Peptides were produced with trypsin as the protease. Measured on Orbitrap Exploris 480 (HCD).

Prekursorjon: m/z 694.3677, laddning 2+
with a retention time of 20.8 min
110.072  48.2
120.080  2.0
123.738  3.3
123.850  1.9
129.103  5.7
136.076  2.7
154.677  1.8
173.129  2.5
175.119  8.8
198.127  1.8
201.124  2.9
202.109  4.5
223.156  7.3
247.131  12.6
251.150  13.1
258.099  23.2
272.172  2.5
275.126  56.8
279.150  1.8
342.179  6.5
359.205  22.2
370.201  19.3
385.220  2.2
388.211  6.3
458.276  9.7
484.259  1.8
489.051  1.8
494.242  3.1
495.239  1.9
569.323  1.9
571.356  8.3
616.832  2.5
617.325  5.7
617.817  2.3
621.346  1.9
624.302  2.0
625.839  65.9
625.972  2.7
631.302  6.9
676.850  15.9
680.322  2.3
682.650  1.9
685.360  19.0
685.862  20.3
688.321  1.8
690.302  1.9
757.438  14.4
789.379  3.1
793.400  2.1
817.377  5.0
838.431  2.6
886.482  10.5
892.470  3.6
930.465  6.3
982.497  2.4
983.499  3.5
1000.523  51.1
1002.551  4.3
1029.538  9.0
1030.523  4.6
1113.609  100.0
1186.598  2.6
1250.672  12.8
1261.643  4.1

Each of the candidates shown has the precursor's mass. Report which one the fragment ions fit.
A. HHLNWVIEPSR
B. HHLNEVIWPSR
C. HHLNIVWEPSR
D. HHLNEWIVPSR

D: HHLNEWIVPSR.

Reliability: near certain
Peak assignments: 175.119 -> y1, 359.205 -> y3, 458.276 -> y4, 571.356 -> y5, 757.438 -> y6, 886.482 -> y7, 1000.523 -> y8, 1113.609 -> y9, 1250.672 -> y10, 625.839 -> y10 2+, 275.126 -> b2, 388.211 -> b3, 631.302 -> b5, 817.377 -> b6, 930.465 -> b7, 1029.538 -> b8, 342.179 -> y3-NH3, 983.499 -> y8-NH3, 616.832 -> y10-H2O 2+, 617.325 -> y10-NH3 2+, 370.201 -> b3-H2O, 247.131 -> a2, 789.379 -> a6, 685.360 -> p-H2O 2+, 685.862 -> p-NH3 2+, 223.156 -> internal-HL-CO, 251.150 -> internal-HL, 110.072 -> imm. H